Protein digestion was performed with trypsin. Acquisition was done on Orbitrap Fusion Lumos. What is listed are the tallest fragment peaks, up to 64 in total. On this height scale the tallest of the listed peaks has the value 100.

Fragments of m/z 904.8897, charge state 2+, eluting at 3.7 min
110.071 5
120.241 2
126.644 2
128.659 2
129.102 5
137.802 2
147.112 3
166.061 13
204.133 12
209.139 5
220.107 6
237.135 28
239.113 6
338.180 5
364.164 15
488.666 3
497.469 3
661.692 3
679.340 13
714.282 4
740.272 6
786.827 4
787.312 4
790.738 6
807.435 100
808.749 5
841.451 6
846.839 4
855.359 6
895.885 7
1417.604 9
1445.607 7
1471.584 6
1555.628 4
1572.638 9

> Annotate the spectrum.
237.135 b2 | 364.164 y3 | 204.133 y2 | 1572.638 y13 | 1417.604 a12 | 895.885 precursor-18^2 | 1445.607 b12 | 1471.584 y12 | 855.359 y14^2 | 740.272 y6 | 110.071 imm H | 209.139 a2 | 129.102 y1-18 | 338.180 b3 | 846.839 y14-17^2 | 1555.628 y13-17 | 786.827 y13^2 | 147.112 y1

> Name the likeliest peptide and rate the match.
VHTGERPYEC[Carbamidomethyl]SEC[Carbamidomethyl]GK 0.99

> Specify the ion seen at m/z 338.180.
The peak at m/z 338.180 is b3: the first 3 residues (VHT), charge 1+.

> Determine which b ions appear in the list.
b2, b3 and b12.

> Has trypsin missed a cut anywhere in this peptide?
No site was missed.